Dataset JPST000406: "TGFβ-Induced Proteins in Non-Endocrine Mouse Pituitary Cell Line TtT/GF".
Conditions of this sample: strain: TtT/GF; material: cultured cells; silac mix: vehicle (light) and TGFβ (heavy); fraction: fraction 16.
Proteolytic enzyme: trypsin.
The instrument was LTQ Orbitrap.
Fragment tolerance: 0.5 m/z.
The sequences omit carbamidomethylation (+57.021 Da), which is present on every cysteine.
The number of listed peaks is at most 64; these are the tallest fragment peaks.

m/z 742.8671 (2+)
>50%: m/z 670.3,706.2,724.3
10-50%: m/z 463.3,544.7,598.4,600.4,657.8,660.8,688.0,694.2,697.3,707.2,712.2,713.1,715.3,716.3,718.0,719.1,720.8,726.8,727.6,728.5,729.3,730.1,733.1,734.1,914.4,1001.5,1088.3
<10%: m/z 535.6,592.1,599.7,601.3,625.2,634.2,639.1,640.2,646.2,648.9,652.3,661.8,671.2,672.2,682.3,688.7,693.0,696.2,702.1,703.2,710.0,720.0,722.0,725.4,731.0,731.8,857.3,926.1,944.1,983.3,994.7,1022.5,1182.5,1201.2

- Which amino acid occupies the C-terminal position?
  That is arginine (R).

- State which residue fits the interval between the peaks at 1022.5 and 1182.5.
  Taking the difference yields 160.0, in agreement with cysteine (C) with carbamidomethylation, residue mass 160.0.

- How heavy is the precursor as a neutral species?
  1483.720 Da, from (m/z − 1.00728) × 2.

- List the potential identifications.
  AVLLSSGQEHCQR
Certainty: very strong, 99%
Alternative assignments: none found

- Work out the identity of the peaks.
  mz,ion
463.3,y3
600.4,y4
729.3,y5
857.3,y6
914.4,y7
1001.5,y8
1088.3,y9
544.7,y9^2+
657.8,y11^2+
1022.5,b10
1182.5,b11
712.2,y5-NH3
983.3,y8-H2O